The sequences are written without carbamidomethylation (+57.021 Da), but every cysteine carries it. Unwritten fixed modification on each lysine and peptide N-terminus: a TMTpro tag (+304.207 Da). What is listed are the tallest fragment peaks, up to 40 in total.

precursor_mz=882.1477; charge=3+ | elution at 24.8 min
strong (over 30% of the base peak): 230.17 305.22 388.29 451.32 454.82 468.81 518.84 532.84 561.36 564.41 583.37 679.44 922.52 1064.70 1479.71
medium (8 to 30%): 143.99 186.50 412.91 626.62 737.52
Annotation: 451.32 y(1), 564.41 y(2), 679.44 y(3), 922.52 y(5), 737.52 b(1), 468.81 b(3)²⁺, 532.84 b(4)²⁺, 583.37 b(5)²⁺, 305.22 intact tag
Call: KAQQTPTEDDNEDLK
Match probability: 0.99
Elemental formula: C94[13C]21H189N23[15N]6O40
Calculated monoisotopic mass: 2643.4173 Da
Protein: Microtubule cross-linking factor 3 (Mtcl3, Q6NZL0)
Residues: 510-524
Organism: Mus musculus
Observed mass: 2643.421 Da

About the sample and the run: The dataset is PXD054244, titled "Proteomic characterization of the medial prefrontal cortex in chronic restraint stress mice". Species: Mus musculus. Peptides were produced with trypsin as the protease. The spectra were recorded on Orbitrap Fusion Lumos.